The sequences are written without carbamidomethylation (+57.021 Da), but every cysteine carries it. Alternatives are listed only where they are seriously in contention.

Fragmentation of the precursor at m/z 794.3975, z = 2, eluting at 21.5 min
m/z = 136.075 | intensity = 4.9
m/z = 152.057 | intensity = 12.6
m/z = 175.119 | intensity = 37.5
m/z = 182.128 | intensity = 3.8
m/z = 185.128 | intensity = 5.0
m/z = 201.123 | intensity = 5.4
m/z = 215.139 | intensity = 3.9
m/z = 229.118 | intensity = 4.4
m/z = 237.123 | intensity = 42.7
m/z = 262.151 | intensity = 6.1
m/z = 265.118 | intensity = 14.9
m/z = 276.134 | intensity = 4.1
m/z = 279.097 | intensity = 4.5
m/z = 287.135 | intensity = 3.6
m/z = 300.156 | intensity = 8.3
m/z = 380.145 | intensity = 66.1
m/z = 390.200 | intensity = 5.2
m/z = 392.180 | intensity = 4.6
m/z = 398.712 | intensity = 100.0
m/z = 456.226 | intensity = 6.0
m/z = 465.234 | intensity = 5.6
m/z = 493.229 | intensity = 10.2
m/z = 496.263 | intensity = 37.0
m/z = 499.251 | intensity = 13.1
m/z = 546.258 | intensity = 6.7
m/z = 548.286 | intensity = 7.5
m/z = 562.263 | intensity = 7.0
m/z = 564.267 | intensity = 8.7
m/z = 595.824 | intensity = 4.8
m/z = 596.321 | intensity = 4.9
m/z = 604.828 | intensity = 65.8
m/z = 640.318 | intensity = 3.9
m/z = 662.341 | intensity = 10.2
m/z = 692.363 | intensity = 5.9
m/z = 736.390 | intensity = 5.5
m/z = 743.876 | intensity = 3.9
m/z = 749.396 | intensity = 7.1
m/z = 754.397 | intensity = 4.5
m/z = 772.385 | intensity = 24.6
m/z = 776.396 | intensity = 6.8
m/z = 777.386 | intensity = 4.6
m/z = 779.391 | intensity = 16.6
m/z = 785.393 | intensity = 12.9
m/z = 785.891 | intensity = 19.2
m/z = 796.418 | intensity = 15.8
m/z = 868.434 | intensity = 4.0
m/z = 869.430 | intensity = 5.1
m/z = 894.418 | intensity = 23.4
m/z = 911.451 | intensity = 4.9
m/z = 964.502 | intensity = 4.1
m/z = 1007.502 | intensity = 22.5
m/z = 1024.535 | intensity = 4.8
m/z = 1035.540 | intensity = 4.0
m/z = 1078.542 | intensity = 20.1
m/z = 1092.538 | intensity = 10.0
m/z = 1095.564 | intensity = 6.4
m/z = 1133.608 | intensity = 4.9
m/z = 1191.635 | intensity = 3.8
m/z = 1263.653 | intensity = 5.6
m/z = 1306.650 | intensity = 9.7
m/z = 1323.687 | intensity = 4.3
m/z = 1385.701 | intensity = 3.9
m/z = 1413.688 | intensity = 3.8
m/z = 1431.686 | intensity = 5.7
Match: TYDLALDSGRPHSR
Confidence: 99%
Other candidates: none found
Mods: none
Calculated mass: 1586.7801 Da
Intensity explained: 82%
Cleavages seen: 10 of 13
Protein's organism: Homo sapiens
Fragment annotation: 136.075 imm. Y; 175.119 y1; 185.128 internal LA; 201.123 internal DL-28; 229.118 internal DL; 237.123 a2; 262.151 y2; 265.118 b2; 279.097 internal YD; 300.156 internal DLA; 380.145 b3; 390.200 y7-17^2; 392.180 internal YDL; 398.712 y7^2; 456.226 y8^2; 465.234 a4; 493.229 b4; 496.263 y4; 546.258 b5-18; 548.286 y10^2; 564.267 b5; 595.824 y11-18^2; 596.321 y11-17^2; 604.828 y11^2; 662.341 y12^2; 692.363 y6-17; 743.876 y13^2; 779.391 y7-17; 785.393 precursor-18^2; 785.891 precursor-17^2; 796.418 y7; 894.418 y8-17; 911.451 y8; 1007.502 y9-17; 1024.535 y9; 1078.542 y10-17; 1092.538 b10; 1095.564 y10; 1306.650 y12-17; 1323.687 y12; 1413.688 b13

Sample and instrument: Derived from Homo sapiens. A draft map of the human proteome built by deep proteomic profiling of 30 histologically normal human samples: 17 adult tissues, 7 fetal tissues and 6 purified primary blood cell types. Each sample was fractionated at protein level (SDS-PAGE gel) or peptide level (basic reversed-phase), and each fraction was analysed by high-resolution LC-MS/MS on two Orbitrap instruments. The sample: clinical group: histologically normal; time: adult; material: monocytes; extract: basic reversed-phase peptide fractionation; method: basic reversed-phase fractionation, LTQ Orbitrap Elite; fraction: 17. Precursors were fragmented using HCD.